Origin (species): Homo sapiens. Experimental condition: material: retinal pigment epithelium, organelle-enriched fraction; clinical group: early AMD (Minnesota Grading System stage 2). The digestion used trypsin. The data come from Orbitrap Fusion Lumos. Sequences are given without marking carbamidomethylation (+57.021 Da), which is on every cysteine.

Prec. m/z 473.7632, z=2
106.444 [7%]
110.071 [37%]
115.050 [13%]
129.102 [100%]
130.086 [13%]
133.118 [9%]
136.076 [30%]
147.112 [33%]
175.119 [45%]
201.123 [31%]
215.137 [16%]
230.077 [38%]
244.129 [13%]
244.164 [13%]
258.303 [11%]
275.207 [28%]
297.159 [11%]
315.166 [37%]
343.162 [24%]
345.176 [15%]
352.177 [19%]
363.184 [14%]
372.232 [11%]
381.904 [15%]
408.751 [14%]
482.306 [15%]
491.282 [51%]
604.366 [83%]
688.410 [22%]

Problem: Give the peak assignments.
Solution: b2 = 115.050 | y1-H2O = 129.102 | y1-NH3 = 130.086 | y1 = 147.112 | b3 = 230.077 | y2 = 275.207 | a4 = 315.166 | b4 = 343.162 | int. TDK = 345.176 | y4 = 491.282 | y5 = 604.366

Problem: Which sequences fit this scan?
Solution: GGDIITDKK [0.99]